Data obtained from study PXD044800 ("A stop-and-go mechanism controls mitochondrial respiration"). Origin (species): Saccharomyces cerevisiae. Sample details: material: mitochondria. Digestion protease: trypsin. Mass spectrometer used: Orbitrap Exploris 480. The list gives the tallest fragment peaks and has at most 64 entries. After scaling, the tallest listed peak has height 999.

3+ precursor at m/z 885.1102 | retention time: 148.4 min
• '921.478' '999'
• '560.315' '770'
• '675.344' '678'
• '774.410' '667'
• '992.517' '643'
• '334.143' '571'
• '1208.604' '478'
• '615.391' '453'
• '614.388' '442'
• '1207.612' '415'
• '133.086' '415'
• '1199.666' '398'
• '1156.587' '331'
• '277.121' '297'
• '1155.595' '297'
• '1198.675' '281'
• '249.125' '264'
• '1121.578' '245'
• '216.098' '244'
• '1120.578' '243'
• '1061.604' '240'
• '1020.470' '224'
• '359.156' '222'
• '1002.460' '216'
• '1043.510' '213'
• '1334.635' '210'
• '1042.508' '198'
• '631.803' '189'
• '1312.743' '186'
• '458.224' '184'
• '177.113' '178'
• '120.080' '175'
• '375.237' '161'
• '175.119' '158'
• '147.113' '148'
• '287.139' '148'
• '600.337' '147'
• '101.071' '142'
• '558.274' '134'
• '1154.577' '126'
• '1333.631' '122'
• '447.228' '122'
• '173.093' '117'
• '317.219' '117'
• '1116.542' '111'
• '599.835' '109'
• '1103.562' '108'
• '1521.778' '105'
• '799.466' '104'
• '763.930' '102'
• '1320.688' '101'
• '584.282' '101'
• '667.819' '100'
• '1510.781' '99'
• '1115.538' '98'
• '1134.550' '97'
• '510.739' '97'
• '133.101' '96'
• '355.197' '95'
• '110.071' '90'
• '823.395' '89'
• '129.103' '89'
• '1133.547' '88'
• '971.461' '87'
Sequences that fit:
1) M[+31.9898]LGLSQEQTIEALSQAFVDGQSLR - probable
Mass error: +0.9 ppm
Bond coverage: 15 of 23
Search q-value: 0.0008
Source protein: Probable 2-methylcitrate dehydratase (PDH1, Q12428)
Precursor neutral mass: 2652.309 Da
Residues the ladder does not order: M1-L2, S5-T9, E11-A12, G20-Q21, S22-L23
Peak annotations:
| m/z | ion |
|---|---|
| 101.071 | imm Q |
| 120.080 | imm F |
| 175.119 | y1 |
| 216.098 | internal-SQ |
| 249.125 | a2 |
| 277.121 | b2 |
| 334.143 | b3 |
| 359.156 | internal-EQT |
| 375.237 | y3 |
| 447.228 | b4 |
| 458.224 | internal-LSQE |
| 560.315 | y5 |
| 675.344 | y6 |
| 774.410 | y7 |
| 921.478 | y8 |
| 992.517 | y9 |
| 1002.460 | b9-H2O |
| 1020.470 | b9 |
| 1103.562 | y10-NH3 |
| 1115.538 | b10-H2O |
| 1116.542 | b10-H2O isotope |
| 1120.578 | y10 |
| 1121.578 | y10 isotope |
| 1133.547 | b10 |
| 1134.550 | b10 isotope |
| 1207.612 | y11 |
| 1320.688 | y12 |
| 1333.631 | b12 |